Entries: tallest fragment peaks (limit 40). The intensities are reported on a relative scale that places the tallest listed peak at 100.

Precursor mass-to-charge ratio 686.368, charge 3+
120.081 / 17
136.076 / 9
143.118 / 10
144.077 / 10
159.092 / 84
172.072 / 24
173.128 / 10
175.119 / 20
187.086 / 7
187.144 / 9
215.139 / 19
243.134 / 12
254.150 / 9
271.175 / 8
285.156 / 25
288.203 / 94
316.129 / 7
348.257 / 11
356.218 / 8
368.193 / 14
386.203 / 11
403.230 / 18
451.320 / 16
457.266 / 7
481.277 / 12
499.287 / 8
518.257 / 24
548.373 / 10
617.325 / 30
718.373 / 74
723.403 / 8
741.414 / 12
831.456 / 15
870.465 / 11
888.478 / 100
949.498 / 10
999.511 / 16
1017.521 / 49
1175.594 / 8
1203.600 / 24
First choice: NGLTLIELWEGLTVDDIR (0.99)
Molecular formula: C92H149N23O30 | Calculated monoisotopic mass: 2056.0841 Da | Taxon: Rattus norvegicus | Observed mass: 2056.082 Da | Residues the ladder does not order: N1-G2, I6-E7
Ions assigned: 175.12 [y1]; 288.20 [y2]; 403.23 [y3]; 518.26 [y4]; 617.33 [y5]; 718.37 [y6]; 831.46 [y7]; 888.48 [y8]; 1017.52 [y9]; 1203.60 [y10]; 172.07 [b2]; 285.16 [b3]; 386.20 [b4]; 499.29 [b5]; 741.41 [b7]; 271.18 [y2-NH3]; 870.47 [y8-H2O]; 999.51 [y9-H2O]; 368.19 [b4-H2O]; 481.28 [b5-H2O]; 723.40 [b7-H2O]; 144.08 [a2]; 187.14 [int. LT-CO]; 215.14 [int. LT]; 243.13 [int. IE]; 316.13 [int. WE]; 356.22 [int. LIE]; 457.27 [int. TLIE]; 159.09 [imm(W)]

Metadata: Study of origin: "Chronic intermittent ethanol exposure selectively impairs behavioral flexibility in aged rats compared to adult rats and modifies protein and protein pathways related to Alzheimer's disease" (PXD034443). This sample is of Rattus norvegicus origin. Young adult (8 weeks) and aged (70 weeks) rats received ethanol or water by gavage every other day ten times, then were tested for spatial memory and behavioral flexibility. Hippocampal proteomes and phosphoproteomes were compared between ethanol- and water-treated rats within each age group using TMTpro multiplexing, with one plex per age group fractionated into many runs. Proteolysis: trypsin. Mass spectrometer: Q Exactive HF.